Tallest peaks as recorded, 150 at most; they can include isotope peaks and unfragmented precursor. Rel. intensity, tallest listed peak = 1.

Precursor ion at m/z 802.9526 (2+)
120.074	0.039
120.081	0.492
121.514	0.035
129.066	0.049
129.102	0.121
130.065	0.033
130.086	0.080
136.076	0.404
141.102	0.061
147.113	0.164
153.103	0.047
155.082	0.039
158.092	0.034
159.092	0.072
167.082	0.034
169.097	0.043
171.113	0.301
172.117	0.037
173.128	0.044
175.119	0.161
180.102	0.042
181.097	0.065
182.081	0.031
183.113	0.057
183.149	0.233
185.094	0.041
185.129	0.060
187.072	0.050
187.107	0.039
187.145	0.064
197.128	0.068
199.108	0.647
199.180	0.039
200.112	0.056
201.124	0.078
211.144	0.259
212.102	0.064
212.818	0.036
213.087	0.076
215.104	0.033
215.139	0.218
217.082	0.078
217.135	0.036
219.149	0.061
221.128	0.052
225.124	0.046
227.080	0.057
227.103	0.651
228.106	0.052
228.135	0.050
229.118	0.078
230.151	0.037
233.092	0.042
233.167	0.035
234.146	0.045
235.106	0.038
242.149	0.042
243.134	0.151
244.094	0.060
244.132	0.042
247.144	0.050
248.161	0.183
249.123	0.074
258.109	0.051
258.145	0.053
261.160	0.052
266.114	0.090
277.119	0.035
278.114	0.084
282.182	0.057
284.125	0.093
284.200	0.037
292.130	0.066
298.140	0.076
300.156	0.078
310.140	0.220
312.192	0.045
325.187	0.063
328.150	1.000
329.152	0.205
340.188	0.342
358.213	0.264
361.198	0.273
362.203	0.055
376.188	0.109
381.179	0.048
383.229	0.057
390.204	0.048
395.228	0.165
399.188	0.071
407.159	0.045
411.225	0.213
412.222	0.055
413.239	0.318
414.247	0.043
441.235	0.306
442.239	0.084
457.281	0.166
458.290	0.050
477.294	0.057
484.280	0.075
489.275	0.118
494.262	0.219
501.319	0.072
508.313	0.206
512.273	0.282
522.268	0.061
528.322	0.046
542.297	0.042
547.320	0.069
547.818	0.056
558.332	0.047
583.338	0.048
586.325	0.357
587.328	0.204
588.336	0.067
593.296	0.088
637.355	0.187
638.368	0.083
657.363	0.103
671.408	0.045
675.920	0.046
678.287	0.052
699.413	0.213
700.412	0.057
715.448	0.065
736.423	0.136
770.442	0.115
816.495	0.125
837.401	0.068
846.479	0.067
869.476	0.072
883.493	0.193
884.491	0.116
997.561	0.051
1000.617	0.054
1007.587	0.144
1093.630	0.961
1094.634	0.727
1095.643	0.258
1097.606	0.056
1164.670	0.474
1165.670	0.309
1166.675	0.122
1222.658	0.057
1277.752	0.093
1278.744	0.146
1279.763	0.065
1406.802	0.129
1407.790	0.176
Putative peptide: TPEIAPIFVEIFTK - 99%
PTMs: none; Chemical formula: C78H121N15O21; Calculated mass: 1603.8861 Da; Mass error: +2.8 ppm; Intensity explained: 72%; Bonds covered: 11 of 13; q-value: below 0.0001
Marked peaks: imm(F) at 120.081, y1-H2O at 129.102, y1-NH3 at 130.086, AP-CO internal at 141.102, y1 at 147.113, AP internal at 169.097, a2 at 171.113, a2 M+1 at 172.117, b2-H2O at 181.097, PI-CO internal at 183.149, IA internal at 185.129, b2 at 199.108, b2 M+1 at 200.112, VE-CO internal at 201.124, PI internal at 211.144, EI-CO internal at 215.139, FV-CO internal at 219.149, FT-CO internal at 221.128, EI-H2O internal at 225.124, PE internal at 227.103, PE internal M+1 at 228.106, VE internal at 229.118, y2-H2O at 230.151, IF-CO internal at 233.167, EI internal at 243.134, FV internal at 247.144, y2 at 248.161, FT internal at 249.123, IF internal at 261.160, IAP internal at 282.182, a3 at 300.156, b3-H2O at 310.140, b3 at 328.150, b3 M+1 at 329.152, PEI internal at 340.188, PIF internal at 358.213, FVE internal at 376.188, EIF internal at 390.204, y3 at 395.228, PEIA internal at 411.225, a4 at 413.239, a4 M+1 at 414.247, b4 at 441.235, b4 M+1 at 442.239, PIFV internal at 457.281, a5 at 484.280, IFVE internal at 489.275, b5-H2O at 494.262, y4 at 508.313, b5 at 512.273, y9^2+ at 547.320, y9^2+ M+1 at 547.818, PIFVE internal at 586.325, PIFVE internal M+1 at 587.328, PIFVE internal M+2 at 588.336, y5 at 637.355, PIFVEI internal at 699.413, PIFVEI internal M+1 at 700.412, y6 at 736.423, b8 at 869.476, y7 at 883.493, y7 M+1 at 884.491, y9 at 1093.630, y9 M+1 at 1094.634, y9 M+2 at 1095.643, y10 at 1164.670, y10 M+1 at 1165.670, y10 M+2 at 1166.675, y11 at 1277.752, y12 at 1406.802

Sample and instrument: Proteins were cut into peptides with trypsin. Ions fragmented via HCD.